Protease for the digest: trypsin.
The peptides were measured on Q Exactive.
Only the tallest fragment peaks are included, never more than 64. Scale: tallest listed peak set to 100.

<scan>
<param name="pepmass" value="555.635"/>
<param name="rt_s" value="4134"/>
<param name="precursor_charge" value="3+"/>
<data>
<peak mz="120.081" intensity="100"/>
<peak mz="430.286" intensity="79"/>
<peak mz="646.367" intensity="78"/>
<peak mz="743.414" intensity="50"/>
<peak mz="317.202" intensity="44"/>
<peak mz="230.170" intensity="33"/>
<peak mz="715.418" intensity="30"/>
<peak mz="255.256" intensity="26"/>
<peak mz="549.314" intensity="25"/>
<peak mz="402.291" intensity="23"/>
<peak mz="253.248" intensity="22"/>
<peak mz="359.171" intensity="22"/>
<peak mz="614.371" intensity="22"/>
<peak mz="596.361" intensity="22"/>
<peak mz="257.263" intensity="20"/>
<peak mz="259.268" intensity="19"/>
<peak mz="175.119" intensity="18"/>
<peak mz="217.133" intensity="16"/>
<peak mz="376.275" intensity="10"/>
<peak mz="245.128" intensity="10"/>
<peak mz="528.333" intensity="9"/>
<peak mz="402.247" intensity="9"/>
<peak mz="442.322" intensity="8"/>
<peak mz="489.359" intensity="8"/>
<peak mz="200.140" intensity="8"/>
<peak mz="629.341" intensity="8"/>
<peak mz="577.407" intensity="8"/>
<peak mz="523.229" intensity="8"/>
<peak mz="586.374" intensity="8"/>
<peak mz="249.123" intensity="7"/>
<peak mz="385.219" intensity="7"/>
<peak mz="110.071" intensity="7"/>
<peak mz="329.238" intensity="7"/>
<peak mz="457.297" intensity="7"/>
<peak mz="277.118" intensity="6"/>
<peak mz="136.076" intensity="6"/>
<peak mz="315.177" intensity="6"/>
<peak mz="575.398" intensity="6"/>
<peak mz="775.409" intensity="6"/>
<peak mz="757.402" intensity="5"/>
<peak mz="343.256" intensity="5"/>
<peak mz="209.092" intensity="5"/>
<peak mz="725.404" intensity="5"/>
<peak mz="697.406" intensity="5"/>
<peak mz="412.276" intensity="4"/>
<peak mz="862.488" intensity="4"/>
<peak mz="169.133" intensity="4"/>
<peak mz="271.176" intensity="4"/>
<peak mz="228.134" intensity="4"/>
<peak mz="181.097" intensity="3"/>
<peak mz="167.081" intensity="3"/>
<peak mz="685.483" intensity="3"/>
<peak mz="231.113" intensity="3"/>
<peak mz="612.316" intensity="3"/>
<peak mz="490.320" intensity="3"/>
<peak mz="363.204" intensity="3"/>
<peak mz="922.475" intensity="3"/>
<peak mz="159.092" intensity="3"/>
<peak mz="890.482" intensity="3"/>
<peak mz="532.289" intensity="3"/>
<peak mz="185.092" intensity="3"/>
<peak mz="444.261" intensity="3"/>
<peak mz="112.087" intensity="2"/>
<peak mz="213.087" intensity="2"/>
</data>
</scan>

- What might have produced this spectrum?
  {"(tmt)-SLPSEFEPFNLR": "99%"}

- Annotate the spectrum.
  R-NH3 immonium 112.087
F immonium 120.081
PS-H2O internal 167.081
y1 175.119
PS internal 185.092
NL-CO internal 200.140
PF-CO internal 217.133
NL internal 228.134
tag ion 230.170
PF internal 245.128
EF-CO internal 249.123
y2-NH3 271.176
EF internal 277.118
y5-NH3(2+) 315.177
b1 317.202
PFN internal 359.171
y3-NH3 385.219
y3 402.247
a2 402.291
b2-H2O 412.276
b2 430.286
y4-NH3 532.289
y4 549.314
a4 586.374
b4-H2O 596.361
b4 614.371
y5-NH3 629.341
y5 646.367
a5 715.418
b5-H2O 725.404
b5 743.414
y6-H2O 757.402
y6 775.409
a6 862.488
b6 890.482
y7 922.475

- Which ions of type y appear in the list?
  y1, y3, y4, y5, y6 and y7.

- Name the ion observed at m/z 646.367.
  m/z 646.367 is labelled y5, which refers to the last 5 residues (PFNLR), charge 1+.